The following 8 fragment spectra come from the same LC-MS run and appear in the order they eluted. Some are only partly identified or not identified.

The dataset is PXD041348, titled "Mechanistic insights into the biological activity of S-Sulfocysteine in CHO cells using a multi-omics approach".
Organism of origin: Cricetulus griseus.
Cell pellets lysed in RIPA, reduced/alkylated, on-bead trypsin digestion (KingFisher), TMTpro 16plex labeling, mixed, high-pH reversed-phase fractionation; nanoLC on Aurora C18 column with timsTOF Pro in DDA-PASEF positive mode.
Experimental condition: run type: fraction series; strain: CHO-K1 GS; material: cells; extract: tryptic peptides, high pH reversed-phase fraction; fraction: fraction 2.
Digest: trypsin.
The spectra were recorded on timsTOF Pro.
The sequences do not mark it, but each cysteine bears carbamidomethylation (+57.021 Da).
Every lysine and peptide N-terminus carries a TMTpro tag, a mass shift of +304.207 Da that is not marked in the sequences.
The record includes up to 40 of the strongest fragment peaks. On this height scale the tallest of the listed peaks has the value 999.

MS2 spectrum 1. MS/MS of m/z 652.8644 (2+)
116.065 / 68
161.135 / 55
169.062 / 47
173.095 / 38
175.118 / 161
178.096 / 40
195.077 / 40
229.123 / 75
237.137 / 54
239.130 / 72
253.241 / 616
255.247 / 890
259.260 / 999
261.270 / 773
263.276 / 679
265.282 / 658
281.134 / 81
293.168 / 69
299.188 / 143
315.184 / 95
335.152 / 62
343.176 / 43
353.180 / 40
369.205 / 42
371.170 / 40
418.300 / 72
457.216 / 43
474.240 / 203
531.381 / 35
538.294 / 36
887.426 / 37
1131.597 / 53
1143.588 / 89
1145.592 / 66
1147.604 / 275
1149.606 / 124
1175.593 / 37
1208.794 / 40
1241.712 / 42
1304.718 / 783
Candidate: IIANDQGNR (about even, 60%)
Identified fragments:
m/z 175.118: y1
m/z 418.300: b1
m/z 457.216: y4-NH3
m/z 474.240: y4
m/z 531.381: b2
m/z 887.426: y8
m/z 1304.718: precursor

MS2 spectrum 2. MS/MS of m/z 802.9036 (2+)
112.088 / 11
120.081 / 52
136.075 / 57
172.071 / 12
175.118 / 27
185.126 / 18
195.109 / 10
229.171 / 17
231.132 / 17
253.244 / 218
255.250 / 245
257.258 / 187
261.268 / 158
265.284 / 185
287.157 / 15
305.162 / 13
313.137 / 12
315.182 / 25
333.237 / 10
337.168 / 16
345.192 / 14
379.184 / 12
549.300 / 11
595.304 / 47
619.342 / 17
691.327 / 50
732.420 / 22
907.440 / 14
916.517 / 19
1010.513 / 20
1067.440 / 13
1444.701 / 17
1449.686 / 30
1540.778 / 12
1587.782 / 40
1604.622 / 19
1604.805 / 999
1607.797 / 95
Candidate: NEALYDICFR (more likely than not, 75%)
Identified fragments:
m/z 112.088: imm. R-NH3
m/z 120.081: imm. F
m/z 136.075: imm. Y
m/z 175.118: y1
m/z 305.162: y2-NH3
m/z 595.304: y4
m/z 619.342: b3
m/z 732.420: b4
m/z 1010.513: b6
m/z 1604.805: precursor

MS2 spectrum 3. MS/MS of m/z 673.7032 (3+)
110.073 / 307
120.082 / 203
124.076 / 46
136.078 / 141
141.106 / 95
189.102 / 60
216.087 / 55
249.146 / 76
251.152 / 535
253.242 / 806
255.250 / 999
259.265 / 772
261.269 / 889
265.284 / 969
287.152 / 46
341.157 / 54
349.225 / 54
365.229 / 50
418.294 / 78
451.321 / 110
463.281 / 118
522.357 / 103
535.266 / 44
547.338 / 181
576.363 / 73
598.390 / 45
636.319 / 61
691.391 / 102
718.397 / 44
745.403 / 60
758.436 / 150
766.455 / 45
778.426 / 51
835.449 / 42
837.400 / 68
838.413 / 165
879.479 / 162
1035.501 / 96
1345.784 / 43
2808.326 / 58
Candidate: SALDSTNVEEAFK (highly likely, 85%)
Modifications: only the fixed ones | Explained intensity: 11% | Cleavage: one end was not made by the enzyme
Identified fragments:
m/z 120.082: imm. F
m/z 451.321: y1
m/z 463.281: b2
m/z 576.363: b3
m/z 598.390: y2
m/z 691.391: b4
m/z 778.426: b5
m/z 879.479: b6

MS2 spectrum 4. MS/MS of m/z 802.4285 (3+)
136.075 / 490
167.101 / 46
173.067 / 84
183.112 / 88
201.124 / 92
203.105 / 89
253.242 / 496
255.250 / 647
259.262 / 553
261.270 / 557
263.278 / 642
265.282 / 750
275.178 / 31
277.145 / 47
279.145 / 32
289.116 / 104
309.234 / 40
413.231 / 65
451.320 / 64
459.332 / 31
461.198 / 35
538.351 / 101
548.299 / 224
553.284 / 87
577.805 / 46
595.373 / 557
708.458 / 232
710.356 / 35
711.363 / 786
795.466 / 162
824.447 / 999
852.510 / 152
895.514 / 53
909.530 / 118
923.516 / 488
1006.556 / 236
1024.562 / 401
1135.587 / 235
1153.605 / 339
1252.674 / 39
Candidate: GADYLVTEVENGGSLGSK via the M+1 peak (more likely than not, 75%)
Identified fragments:
m/z 136.075: imm. Y
m/z 183.112: internal VT-H2O
m/z 201.124: internal VT
m/z 451.320: y1
m/z 538.351: y2
m/z 548.299: b3
m/z 595.373: y3
m/z 708.458: y4
m/z 711.363: b4
m/z 824.447: b5
m/z 852.510: y6
m/z 895.514: a6
m/z 909.530: y7
m/z 923.516: b6
m/z 1006.556: b7-H2O
m/z 1024.562: b7
m/z 1135.587: b8-H2O
m/z 1153.605: b8
m/z 1252.674: b9

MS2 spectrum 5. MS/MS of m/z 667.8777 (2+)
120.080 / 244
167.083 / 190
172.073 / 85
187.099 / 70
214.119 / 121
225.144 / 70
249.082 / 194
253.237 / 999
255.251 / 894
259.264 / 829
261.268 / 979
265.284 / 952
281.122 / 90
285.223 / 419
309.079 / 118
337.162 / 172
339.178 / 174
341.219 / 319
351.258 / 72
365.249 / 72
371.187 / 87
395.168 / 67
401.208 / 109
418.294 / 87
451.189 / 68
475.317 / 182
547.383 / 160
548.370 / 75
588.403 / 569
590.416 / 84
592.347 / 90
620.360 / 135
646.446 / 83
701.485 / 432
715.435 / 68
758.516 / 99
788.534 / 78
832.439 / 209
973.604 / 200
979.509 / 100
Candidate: IGIIGGTGLDD (almost certain, 99%)
Modifications: only the fixed ones | Explained intensity: 16% | Cleavage: one end was not made by the enzyme
Identified fragments:
m/z 418.294: b1
m/z 475.317: b2
m/z 588.403: b3
m/z 701.485: b4
m/z 758.516: b5
m/z 973.604: b8

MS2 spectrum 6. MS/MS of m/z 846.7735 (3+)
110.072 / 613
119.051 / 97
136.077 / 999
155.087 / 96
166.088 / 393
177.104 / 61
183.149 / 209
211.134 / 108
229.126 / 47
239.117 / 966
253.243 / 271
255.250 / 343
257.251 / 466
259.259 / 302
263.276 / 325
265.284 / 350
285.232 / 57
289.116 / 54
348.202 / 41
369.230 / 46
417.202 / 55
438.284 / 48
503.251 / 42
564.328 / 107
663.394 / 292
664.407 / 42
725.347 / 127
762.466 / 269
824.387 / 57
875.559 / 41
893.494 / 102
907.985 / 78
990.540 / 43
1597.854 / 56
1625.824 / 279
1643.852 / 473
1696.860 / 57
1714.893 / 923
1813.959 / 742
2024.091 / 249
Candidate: TTGVVLDSGDGVTHAVPIYEGF (highly likely, 85%)
Modifications: only the fixed ones | Explained intensity: 56% | Cleavage: one end was not made by the enzyme
Identified fragments:
m/z 110.072: imm. H
m/z 136.077: imm. Y
m/z 166.088: y1
m/z 503.251: internal PIYE
m/z 564.328: b3
m/z 663.394: b4
m/z 725.347: y6
m/z 762.466: b5
m/z 875.559: b6
m/z 1625.824: b14-H2O
m/z 1643.852: b14
m/z 1696.860: b15-H2O
m/z 1714.893: b15
m/z 1813.959: b16
m/z 2024.091: b18

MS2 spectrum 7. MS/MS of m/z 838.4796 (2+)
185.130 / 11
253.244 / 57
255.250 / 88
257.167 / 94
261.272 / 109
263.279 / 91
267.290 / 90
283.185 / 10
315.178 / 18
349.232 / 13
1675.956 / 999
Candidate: GAELVDSVLDVVR (about even, 60%)
Identified fragments:
m/z 1675.956: precursor

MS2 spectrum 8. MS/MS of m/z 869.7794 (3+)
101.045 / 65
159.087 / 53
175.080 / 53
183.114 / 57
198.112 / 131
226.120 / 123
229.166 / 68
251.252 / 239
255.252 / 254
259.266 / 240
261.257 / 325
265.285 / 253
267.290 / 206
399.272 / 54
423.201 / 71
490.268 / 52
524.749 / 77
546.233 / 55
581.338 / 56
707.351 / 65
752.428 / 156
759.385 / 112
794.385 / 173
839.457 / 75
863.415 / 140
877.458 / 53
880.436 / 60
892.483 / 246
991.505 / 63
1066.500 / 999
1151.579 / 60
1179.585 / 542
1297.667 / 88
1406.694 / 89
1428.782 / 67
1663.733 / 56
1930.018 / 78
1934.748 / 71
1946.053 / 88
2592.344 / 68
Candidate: EGTDSSQGIPQLVSNISACQVI (about even, 60%)
Identified fragments:
m/z 707.351: b4
m/z 794.385: b5
m/z 863.415: b6-H2O
m/z 991.505: y9
m/z 1066.500: b8
m/z 1179.585: b9